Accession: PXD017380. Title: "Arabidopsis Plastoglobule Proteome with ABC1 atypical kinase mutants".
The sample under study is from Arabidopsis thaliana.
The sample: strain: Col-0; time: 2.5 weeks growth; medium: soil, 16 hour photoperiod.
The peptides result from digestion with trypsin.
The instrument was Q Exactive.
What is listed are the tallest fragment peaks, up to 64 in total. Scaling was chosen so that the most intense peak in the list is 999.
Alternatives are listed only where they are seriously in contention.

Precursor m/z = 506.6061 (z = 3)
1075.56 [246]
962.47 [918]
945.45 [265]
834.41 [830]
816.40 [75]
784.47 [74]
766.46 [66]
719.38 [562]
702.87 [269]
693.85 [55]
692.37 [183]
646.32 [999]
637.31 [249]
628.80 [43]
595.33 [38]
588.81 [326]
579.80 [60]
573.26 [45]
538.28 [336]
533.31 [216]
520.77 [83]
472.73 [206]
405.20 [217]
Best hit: LIDTLQDWKTER, 99%
Mods: none
Error: +5.2 ppm
Matched intensity: 92%
Bond coverage: 9 of 11
Stretches of unproven order: T10-R12
Ion assignments: y3 at 405.20, y7-18^2+ at 472.73, y4 at 533.31, y8^2+ at 538.28, y9-18^2+ at 579.80, y9^2+ at 588.81, y10-18^2+ at 637.31, y10^2+ at 646.32, y11-18^2+ at 693.85, y11^2+ at 702.87, y5 at 719.38, y6-18 at 816.40, y6 at 834.41, y7-17 at 945.45, y7 at 962.47, y8 at 1075.56